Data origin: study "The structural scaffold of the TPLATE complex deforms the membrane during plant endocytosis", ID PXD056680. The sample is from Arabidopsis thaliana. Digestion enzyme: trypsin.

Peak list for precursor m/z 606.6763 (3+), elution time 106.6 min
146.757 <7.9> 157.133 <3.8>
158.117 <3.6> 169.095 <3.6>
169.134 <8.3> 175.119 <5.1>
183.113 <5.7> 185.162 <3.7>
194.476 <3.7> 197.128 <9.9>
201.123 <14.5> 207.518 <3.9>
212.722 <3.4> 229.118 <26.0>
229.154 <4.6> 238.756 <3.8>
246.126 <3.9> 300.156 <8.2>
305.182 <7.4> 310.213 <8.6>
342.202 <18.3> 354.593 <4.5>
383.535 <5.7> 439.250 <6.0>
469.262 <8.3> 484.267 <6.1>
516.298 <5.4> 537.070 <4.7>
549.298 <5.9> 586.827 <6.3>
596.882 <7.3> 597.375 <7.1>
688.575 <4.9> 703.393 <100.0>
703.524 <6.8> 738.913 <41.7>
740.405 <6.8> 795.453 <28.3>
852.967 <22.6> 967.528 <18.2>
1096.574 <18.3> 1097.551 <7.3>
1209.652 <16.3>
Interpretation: IDIAPVLEGAVQH(cam)IASK (0.70)
Precursor neutral mass: 1817.007 Da
Annotation: 169.134: PV-CO internal | 197.128: PV internal | 201.123: a2 | 229.118: b2 | 300.156: DIA internal | 305.182: y3 | 310.213: PVL internal | 342.202: b3 | 484.267: y9++ | 703.393: y13++ | 738.913: y14++ | 740.405: y6 | 795.453: y15++ | 852.967: y16++ | 967.528: y9 | 1096.574: y10 | 1209.652: y11